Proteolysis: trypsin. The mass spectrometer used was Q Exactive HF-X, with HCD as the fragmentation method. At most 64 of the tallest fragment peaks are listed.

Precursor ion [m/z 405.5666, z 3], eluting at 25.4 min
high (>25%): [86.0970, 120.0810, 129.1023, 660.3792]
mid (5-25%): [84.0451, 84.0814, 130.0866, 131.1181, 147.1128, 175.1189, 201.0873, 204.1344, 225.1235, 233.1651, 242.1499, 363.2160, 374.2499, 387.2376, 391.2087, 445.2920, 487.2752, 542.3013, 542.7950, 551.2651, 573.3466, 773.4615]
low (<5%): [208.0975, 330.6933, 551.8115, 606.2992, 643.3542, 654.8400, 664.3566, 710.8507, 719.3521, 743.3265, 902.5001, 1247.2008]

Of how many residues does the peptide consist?
Its length is 11 residues.

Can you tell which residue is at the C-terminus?
Lysine [K].

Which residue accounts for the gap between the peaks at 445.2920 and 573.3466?
Measured gap 128.0546 versus residue mass 128.0586: a match to glutamine (Q).

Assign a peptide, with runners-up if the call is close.
LQAEISQAARK
Chance of being right: 0.99

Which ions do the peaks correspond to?
86.0970 imm(L/I)
129.1023 y1-H2O+
660.3792 y6+
84.0814 imm(K-NH3)
201.0873 int. AE
147.1128 y1+
542.7950 y10-NH3++
445.2920 y4+
242.1499 b2+
487.2752 y9++
130.0866 y1-NH3+
573.3466 y5+
773.4615 y7+
84.0451 imm(E-H2O)
225.1235 b2-NH3+
387.2376 y7++
374.2499 y3+
542.3013 y10-H2O++
330.6933 y6++
643.3542 y6-NH3+
902.5001 y8+

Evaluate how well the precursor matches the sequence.
A theoretical m/z of 405.5666 puts the error at +0.1 ppm.

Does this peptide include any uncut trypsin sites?
1; cleavage was missed after R10.